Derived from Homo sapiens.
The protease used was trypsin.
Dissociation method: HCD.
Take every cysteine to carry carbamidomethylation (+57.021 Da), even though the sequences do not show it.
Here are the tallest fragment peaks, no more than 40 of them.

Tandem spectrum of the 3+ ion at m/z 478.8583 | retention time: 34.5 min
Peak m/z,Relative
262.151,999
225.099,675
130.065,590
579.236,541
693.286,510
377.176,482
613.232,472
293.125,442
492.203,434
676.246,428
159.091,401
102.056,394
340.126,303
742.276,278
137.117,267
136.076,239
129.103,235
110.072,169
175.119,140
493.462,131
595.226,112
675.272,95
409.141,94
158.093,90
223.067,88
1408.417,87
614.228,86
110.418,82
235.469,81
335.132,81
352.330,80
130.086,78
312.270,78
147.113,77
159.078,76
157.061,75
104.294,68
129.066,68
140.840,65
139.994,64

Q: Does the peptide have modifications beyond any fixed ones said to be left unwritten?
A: Yes, the peptide carries deamidation on N3.

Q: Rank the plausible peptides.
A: SHN(deam)SWENSDDSR
ID confidence: 99%

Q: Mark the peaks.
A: 175.119: y(1), 262.151: y(2), 377.176: y(3), 492.203: y(4), 579.236: y(5), 693.286: y(6), 225.099: b(2), 340.126: b(3), 613.232: b(5), 742.276: b(6), 158.093: y(1)-NH3, 675.272: y(6)-H2O, 676.246: y(6)-NH3, 409.141: b(4)-H2O, 595.226: b(5)-H2O, 102.056: imm E, 110.072: imm H, 159.091: imm W

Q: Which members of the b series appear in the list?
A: b2, b3, b5 and b6.

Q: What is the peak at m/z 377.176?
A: At m/z 377.176 the ion is y(3), which denotes the last 3 residues (DSR), charge 1+.

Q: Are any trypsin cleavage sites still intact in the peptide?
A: Zero.

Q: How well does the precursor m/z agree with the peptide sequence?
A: Theoretical m/z 478.8554; mass error +6.1 ppm.